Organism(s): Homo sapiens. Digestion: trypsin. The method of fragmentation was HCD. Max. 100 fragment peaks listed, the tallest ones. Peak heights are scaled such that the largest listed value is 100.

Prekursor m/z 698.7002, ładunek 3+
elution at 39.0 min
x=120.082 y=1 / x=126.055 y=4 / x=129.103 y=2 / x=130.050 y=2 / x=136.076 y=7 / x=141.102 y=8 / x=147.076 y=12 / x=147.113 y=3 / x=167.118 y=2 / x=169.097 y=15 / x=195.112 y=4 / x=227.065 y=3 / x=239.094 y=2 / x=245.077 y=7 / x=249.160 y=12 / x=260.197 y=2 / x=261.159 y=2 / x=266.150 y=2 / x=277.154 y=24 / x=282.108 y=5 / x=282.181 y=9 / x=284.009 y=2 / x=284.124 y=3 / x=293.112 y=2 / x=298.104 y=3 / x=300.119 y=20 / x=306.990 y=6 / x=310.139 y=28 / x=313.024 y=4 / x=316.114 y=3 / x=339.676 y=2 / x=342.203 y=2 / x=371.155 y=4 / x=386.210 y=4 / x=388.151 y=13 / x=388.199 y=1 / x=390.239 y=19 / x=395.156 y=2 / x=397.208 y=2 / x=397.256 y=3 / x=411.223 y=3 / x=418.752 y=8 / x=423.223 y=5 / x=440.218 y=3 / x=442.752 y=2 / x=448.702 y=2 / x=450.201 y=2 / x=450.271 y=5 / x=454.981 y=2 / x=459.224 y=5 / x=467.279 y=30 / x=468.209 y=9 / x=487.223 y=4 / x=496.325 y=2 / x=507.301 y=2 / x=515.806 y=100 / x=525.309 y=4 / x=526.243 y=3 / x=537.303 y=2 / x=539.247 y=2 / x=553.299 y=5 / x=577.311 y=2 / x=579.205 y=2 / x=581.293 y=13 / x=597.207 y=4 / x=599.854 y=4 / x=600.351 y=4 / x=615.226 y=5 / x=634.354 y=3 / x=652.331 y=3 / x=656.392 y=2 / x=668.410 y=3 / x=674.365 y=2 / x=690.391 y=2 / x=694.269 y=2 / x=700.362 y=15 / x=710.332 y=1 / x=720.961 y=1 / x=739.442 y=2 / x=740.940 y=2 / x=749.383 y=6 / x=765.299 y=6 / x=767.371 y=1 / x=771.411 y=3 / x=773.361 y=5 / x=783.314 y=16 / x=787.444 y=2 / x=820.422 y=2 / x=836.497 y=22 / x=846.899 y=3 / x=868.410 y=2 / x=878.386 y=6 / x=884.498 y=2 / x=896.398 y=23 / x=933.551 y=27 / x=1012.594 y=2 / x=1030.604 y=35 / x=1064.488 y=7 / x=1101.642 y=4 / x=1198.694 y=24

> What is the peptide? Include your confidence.
EDAPSDPALPAPPPATAVHLK (0.99)

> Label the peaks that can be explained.
147.113  y1+
260.197  y2+
397.256  y3+
496.325  y4+
668.410  y6+
739.442  y7+
836.497  y8+
418.752  y8++
933.551  y9+
467.279  y9++
1030.604  y10+
515.806  y10++
1101.642  y11+
1198.694  y12+
599.854  y12++
656.392  y13++
245.077  b2+
316.114  b3+
615.226  b6+
783.314  b8+
896.398  b9+
1064.488  b11+
129.103  y1-H2O+
1012.594  y10-H2O+
227.065  b2-H2O+
298.104  b3-H2O+
395.156  b4-H2O+
694.269  b7-H2O+
765.299  b8-H2O+
878.386  b9-H2O+
868.410  a9+
141.102  int AP-CO
167.118  int PP-CO
169.097  int AP
195.112  int PP
266.150  int PAP
282.108  int PSD-H2O
282.181  int PAL
284.124  int DAP
300.119  int PSD
371.155  int DAPS
397.208  int DPAL
450.271  int PALPA
468.209  int PSDPA
537.303  int PPATAV
577.311  int PATAVH
581.293  int PSDPAL
600.351  y12++ iso1

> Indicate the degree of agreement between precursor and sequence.
Against the calculated m/z of 698.7004, the error is -0.3 ppm.

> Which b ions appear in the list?
b2, b3, b6, b8, b9 and b11.

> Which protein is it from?
Cytokine-inducible SH2-containing protein (CISH, Q9NSE2), residues 189 to 209.